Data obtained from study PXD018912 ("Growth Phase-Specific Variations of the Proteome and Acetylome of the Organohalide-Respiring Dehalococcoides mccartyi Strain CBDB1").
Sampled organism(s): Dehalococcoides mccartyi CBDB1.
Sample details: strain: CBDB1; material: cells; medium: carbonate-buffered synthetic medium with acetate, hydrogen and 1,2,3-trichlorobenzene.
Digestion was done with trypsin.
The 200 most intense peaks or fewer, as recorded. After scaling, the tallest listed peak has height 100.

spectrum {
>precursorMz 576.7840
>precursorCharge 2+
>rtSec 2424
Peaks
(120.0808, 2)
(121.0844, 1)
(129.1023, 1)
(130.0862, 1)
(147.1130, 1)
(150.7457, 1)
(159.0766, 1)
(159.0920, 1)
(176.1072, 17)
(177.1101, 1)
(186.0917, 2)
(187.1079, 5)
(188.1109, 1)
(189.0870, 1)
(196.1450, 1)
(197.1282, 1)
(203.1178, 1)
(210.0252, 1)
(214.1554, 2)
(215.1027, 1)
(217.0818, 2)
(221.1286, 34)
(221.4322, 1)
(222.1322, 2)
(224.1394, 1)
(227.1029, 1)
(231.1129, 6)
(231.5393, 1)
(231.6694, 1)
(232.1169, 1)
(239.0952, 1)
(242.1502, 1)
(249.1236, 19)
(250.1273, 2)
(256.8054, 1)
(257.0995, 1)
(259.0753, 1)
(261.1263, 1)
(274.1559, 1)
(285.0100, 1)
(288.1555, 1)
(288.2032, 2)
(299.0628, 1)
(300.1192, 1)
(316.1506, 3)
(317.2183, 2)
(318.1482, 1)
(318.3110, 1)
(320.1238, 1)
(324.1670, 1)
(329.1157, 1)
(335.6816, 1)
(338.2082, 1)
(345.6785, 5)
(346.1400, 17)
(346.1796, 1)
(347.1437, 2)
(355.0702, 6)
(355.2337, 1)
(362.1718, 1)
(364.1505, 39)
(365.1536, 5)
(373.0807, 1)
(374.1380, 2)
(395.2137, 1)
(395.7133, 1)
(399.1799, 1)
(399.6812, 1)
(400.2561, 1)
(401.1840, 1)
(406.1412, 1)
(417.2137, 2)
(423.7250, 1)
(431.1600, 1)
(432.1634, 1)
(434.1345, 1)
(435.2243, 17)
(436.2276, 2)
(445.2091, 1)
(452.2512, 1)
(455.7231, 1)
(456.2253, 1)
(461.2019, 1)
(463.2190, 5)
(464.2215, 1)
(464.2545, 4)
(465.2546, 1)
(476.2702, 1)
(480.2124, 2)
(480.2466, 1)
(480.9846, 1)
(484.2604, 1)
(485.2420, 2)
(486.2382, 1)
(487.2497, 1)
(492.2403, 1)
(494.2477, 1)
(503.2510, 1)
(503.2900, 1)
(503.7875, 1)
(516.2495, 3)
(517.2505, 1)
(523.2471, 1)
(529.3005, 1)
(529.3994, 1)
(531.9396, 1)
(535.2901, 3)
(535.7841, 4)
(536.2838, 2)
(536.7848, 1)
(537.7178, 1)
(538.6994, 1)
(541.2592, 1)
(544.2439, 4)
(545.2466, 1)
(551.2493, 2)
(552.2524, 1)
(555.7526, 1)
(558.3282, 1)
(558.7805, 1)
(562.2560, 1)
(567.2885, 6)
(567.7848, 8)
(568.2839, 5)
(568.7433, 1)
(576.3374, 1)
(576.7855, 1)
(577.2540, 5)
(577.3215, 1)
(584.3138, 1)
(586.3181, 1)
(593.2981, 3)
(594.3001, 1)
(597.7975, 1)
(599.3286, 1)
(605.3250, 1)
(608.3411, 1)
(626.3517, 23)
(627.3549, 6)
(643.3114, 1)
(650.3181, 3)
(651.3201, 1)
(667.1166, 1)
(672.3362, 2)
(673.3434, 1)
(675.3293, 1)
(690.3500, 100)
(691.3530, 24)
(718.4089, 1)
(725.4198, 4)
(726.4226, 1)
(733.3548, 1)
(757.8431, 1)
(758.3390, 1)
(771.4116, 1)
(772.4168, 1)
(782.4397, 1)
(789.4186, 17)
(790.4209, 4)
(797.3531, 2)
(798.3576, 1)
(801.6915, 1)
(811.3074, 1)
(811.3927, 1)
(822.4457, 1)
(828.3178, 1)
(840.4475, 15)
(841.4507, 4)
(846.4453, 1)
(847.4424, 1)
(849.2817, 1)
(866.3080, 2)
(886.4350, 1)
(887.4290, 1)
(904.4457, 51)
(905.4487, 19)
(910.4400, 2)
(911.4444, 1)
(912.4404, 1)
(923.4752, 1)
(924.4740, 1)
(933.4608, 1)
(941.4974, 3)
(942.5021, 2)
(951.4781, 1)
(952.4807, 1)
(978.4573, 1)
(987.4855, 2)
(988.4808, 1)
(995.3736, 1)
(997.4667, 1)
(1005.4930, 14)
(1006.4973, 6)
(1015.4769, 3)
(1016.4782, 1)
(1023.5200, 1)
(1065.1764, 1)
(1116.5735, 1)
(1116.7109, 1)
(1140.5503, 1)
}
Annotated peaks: 147.1130 = y1; 317.2183 = y3; 464.2545 = y4; 593.2981 = y5; 690.3500 = y6; 345.6785 = y6^2; 789.4186 = y7; 395.2137 = y7^2; 904.4457 = y8; 1005.4930 = y9; 503.2510 = y9^2; 249.1236 = b2; 364.1505 = b3; 463.2190 = b4; 129.1023 = y1-H2O; 130.0862 = y1-NH3; 400.2561 = y4-CH4SO; 529.3005 = y5-CH4SO; 626.3517 = y6-CH4SO; 672.3362 = y6-H2O; 725.4198 = y7-CH4SO; 771.4116 = y7-H2O; 840.4475 = y8-CH4SO; 886.4350 = y8-H2O; 941.4974 = y9-CH4SO; 987.4855 = y9-H2O; 494.2477 = y9-H2O^2; 231.1129 = b2-H2O; 346.1400 = b3-H2O; 445.2091 = b4-H2O; 221.1286 = a2; 435.2243 = a4; 567.7848 = precursor-H2O^2; 576.7855 = precursor^2; 187.1079 = DV-CO internal; 189.0870 = TD-CO internal; 197.1282 = VP internal; 215.1027 = DV internal; 217.0818 = TD internal; 227.1029 = PE internal; 316.1506 = TDV internal; 318.1482 = M(+15.99)GI internal; 374.1380 = PEM(+15.99) internal; 431.1600 = PEM(+15.99)G internal; 544.2439 = PEM(+15.99)GI internal; 120.0808 = Imm-F; 121.0844 = Imm-F+i; 188.1109 = DV-CO internal+i; 222.1322 = a2+i; 232.1169 = b2-H2O+i; 250.1273 = b2+i; 346.1796 = y6^2+i; 347.1437 = b3-H2O+i; 365.1536 = b3+i; 395.7133 = y7^2+i; 432.1634 = PEM(+15.99)G internal+i; 436.2276 = a4+i; 464.2215 = b4+i; 465.2546 = y4+i; 545.2466 = PEM(+15.99)GI internal+i; 568.2839 = precursor-H2O^2+i; 594.3001 = y5+i; 627.3549 = y6-CH4SO+i; 673.3434 = y6-H2O+i; 691.3530 = y6+i; 726.4226 = y7-CH4SO+i; 772.4168 = y7-H2O+i; 790.4209 = y7+i; 841.4507 = y8-CH4SO+i; 905.4487 = y8+i; 942.5021 = y9-CH4SO+i; 988.4808 = y9-H2O+i; 1006.4973 = y9+i
Top hit: FTDVPEM(+15.99)GIK
Est. probability: 0.99
Lower-ranked matches: none close
Formula: C51H81N11O17S
Share of listed intensity explained: 80%
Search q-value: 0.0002
From protein: Myo-inositol-1-phosphate synthase family protein (cbdbA943, A0A916NZD4)
Position in protein: 81-90
Organism: Dehalococcoides mccartyi
Order not fixed by the main ion series: G8-I9
Likely interfering peptide: QLLM(+15.99)VAGM(+15.99)EK (2+), giving 242.1502 = b2; 355.2337 = b3; 480.2124 = y4; 551.2493 = y5; 650.3181 = y6; 797.3531 = y7; 910.4400 = y8; 1023.5200 = y9